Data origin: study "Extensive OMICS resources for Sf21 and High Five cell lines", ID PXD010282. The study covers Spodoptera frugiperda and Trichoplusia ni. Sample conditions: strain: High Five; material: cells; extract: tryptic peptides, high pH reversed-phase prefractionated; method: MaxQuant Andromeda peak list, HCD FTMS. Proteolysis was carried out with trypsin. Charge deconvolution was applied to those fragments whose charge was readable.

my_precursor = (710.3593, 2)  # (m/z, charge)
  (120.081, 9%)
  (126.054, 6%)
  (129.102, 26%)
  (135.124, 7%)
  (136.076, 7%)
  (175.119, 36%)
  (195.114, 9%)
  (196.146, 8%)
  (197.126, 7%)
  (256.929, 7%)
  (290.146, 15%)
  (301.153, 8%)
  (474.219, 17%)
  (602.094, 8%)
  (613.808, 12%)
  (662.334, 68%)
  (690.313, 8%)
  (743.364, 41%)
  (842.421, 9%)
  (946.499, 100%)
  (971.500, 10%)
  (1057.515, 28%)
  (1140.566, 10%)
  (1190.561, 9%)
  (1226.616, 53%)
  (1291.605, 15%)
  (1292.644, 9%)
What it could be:
#1 KTEDPIAIFDDR - 90%
Modifications: none; Chemical formula: C62H98N16O22; Calculated monoisotopic mass: 1418.7042 Da; Precursor mass error: -0.1 ppm; Matched intensity: 37%; Cleavages seen: 5 of 11; Species: Trichoplusia ni; Precursor neutral mass: 1418.704 Da
Fragment assignments:
* 120.081 = imm F
* 175.119 = y1
* 290.146 = y2
* 474.219 = b4
* 946.499 = y8
* 1190.561 = y10
* 1291.605 = y11